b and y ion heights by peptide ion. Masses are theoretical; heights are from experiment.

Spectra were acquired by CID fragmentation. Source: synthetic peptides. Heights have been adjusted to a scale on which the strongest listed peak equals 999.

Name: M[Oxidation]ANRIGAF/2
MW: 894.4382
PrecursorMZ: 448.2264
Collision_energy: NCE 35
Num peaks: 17
166.086 859 y1
219.080 110 b2
237.123 200 y2
294.145 170 y3
330.168 160 b6 2+
333.123 30 b3
339.190 10 y6 2+
365.687 829 b7 2+
374.709 40 y7 2+
407.229 390 y4
489.224 360 b4
563.330 90 y5
602.308 579 b5
659.329 370 b6
677.373 300 y6
730.366 999 b7
748.410 60 y7

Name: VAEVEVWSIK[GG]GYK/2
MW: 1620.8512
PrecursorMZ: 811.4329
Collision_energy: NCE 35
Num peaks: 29
300.155 150 b3
310.176 40 y2
367.198 260 y3
399.224 130 b4
405.229 40 y6 2+
498.269 30 y7 2+
528.266 250 b5
547.803 30 y8 2+
609.336 440 y4
612.325 60 y9 2+
627.335 240 b6
628.338 40 b10 2+
656.848 10 b11 2+
661.859 110 y10 2+
722.420 200 y5
726.380 230 y11 2+
738.380 20 b12 2+
761.899 100 y12 2+
813.414 10 b7
900.446 50 b8
995.531 999 y7
1013.530 120 b9
1094.599 390 y8
1223.642 330 y9
1255.668 170 b10
1312.690 10 b11
1322.710 110 y10
1451.753 20 y11
1475.753 140 b12

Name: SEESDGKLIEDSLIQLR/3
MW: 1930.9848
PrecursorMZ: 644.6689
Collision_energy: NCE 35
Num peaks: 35
217.082 80 b2
265.176 20 y4 2+
288.203 100 y2
321.719 20 y5 2+
346.124 50 b3
416.262 360 y3
422.748 20 y7 2+
423.696 10 b8 2+
433.157 20 b4
480.238 60 b9 2+
487.269 30 y8 2+
529.346 999 y4
543.811 30 y9 2+
544.759 120 b10 2+
548.183 50 b5
600.353 20 y10 2+
602.272 180 b11 2+
605.205 30 b6
664.401 10 y11 2+
702.330 529 b13 2+
729.462 110 y6
733.300 70 b7
750.425 130 y13 2+
758.872 270 b14 2+
793.941 330 y14 2+
822.902 110 b15 2+
844.489 270 y7
846.384 240 b8
858.462 739 y15 2+
879.444 150 b16 2+
959.468 90 b9
973.531 110 y8
1088.511 30 b10
1290.570 30 b12
1403.654 20 b13

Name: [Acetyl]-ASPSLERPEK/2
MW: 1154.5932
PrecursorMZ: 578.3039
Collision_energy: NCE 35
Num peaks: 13
201.087 10 b2
373.208 60 y3
385.172 20 b4
429.738 30 y7 2+
478.264 999 y8 2+
521.780 559 y9 2+
529.309 170 y4
658.352 120 y5
771.436 80 y6
783.400 90 b7
858.468 110 y7
955.521 110 y8
1009.495 40 b9

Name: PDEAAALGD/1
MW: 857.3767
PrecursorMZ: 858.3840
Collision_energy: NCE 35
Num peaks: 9
342.130 190 b3
413.167 230 b4
446.225 50 y5
484.204 260 b5
517.262 60 y6
555.241 679 b6
668.325 999 b7
725.346 370 b8
761.331 70 y8

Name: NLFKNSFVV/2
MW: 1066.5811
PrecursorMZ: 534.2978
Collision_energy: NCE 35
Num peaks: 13
217.155 60 y2
228.134 150 b2
375.203 100 b3
420.734 20 y7 2+
426.224 170 b7 2+
475.758 999 b8 2+
477.276 40 y8 2+
503.298 20 b4
693.393 110 y6
704.373 20 b6
840.461 460 y7
851.441 390 b7
950.509 150 b8

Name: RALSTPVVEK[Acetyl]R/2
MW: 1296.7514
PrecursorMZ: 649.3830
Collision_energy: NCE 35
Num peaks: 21
313.685 20 b6 2+
341.230 10 b3
345.224 759 y2
428.262 30 b4
474.267 20 y3
477.274 10 b9 2+
529.309 90 b5
535.814 50 y9 2+
562.327 20 b10 2+
573.336 30 y4
626.362 20 b6
672.404 10 y5
725.430 120 b7
769.457 170 y6
824.499 220 b8
870.504 50 y7
953.541 999 b9
957.536 70 y8
1070.620 90 y9
1123.647 180 b10
1141.658 180 y10

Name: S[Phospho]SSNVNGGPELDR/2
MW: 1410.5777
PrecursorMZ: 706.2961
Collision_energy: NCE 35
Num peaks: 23
255.038 30 b2
290.146 190 y2
342.070 10 b3
403.230 230 y3
429.209 20 y8 2+
456.113 50 b4
532.273 30 y4
535.765 100 y10 2+
555.181 240 b5
579.281 30 y11 2+
622.797 80 y12 2+
629.325 350 y5
669.224 200 b6
686.347 320 y6
726.245 60 b7
743.368 759 y7
783.267 90 b8
857.411 999 y8
956.480 170 y9
1009.362 20 b10
1070.522 130 y10
1122.446 60 b11
1237.473 60 b12

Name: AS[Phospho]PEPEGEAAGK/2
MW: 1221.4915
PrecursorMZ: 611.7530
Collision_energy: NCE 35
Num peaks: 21
204.134 30 y2
239.043 100 b2
275.171 40 y3
346.208 90 y4
379.688 30 y8 2+
465.138 290 b4
475.251 30 y5
492.735 999 y10 2+
532.273 100 y6
562.191 10 b5
576.234 140 y11 2+
661.315 10 y7
691.233 40 b6
748.255 20 b7
758.368 819 y8
877.298 40 b8
887.411 30 y9
948.335 20 b9
984.463 210 y10
1019.372 40 b10
1076.393 20 b11

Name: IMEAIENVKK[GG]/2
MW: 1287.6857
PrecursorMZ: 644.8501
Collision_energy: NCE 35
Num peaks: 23
245.132 170 b2
261.156 360 y1
366.206 10 y5 2+
374.174 160 b3
389.251 340 y2
422.748 30 y6 2+
445.212 400 b4
458.267 20 y7 2+
488.319 230 y3
514.776 40 b9 2+
522.788 260 y8 2+
558.296 250 b5
588.308 470 y9 2+
602.362 569 y4
687.338 170 b6
731.405 999 y5
801.381 90 b7
844.489 480 y6
900.450 240 b8
915.526 350 y7
1028.544 150 b9
1044.568 460 y8
1175.609 30 y9

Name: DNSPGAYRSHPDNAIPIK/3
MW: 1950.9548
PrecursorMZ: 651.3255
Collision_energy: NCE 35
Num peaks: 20
230.077 50 b2
317.109 40 b3
357.250 110 y3
434.250 140 y8 2+
543.242 70 b10 2+
546.296 559 y10 2+
591.768 20 b11 2+
655.414 20 y6
706.303 60 b13 2+
741.397 40 y13 2+
741.821 80 b14 2+
769.907 90 y14 2+
770.441 90 y7
798.363 270 b15 2+
818.434 999 y15 2+
846.890 30 b16 2+
861.950 230 y16 2+
867.493 160 y8
903.432 150 b17 2+
1085.476 70 b10

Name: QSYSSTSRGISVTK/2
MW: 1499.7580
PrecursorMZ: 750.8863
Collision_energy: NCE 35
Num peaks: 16
248.160 285 y2
434.261 571 y4
604.366 428 y6
643.341 428 y12 2+
677.833 571 b13 2+
686.857 571 y13 2+
847.500 143 y8
897.406 143 b8
948.547 285 y9
1035.579 285 y10
1067.512 714 b10
1122.611 428 y11
1154.544 143 b11
1253.612 999 b12
1285.675 285 y12
1354.660 428 b13

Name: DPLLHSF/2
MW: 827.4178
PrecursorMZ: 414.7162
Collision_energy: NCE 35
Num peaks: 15
166.086 320 y1
213.087 340 b2
252.134 20 y4 2+
253.118 240 y2
288.661 10 b5 2+
308.676 420 y5 2+
326.171 699 b3
332.177 260 b6 2+
357.203 739 y6 2+
390.177 360 y3
439.255 190 b4
503.261 999 y4
576.314 180 b5
616.345 849 y5
663.346 160 b6